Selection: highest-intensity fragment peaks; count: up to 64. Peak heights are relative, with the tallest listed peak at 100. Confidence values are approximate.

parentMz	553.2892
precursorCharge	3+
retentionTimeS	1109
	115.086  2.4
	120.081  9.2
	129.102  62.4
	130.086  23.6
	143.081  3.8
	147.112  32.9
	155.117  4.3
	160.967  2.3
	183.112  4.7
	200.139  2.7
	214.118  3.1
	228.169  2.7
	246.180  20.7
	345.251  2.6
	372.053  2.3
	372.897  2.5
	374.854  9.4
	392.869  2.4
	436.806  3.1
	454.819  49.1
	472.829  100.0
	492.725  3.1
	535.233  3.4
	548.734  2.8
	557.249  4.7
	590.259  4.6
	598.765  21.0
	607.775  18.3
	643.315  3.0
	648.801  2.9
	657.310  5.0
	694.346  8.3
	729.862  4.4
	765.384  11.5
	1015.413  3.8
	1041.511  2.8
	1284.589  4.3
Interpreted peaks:
115.086: internal AA-CO
120.081: Imm-F
129.102: y1-H2O
130.086: y1-NH3
143.081: internal AA
147.112: y1
183.112: b2-NH3
200.139: b2
214.118: internal AAA
228.169: y2-H2O
246.180: y2
345.251: y3
492.725: b9(2+)
548.734: b10-NH3(2+)
557.249: b10(2+)
598.765: b11-H2O(2+)
607.775: b11(2+)
648.801: b12-NH3(2+)
657.310: b12(2+)
694.346: y12(2+)
729.862: y13(2+)
765.384: y14(2+)
1041.511: y9
Possible sequences:
1. KAAAFQDHDETVVVK, probability 0.99
Modified residues: none; Elemental formula: C73H116N20O24; Calculated monoisotopic mass: 1656.8471 Da; Precursor error: -0.8 ppm; Intensity explained: 57%; Backbone bonds with an ion: 10 of 14; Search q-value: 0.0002; Neutral mass: 1656.846 Da; Stretches of unproven order: A4-Q6, D7-D9

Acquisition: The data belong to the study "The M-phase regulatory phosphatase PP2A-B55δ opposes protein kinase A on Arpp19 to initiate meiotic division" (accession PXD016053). The specimen is from Xenopus laevis. Proteins were digested with trypsin. The measurements were made on Q Exactive Plus.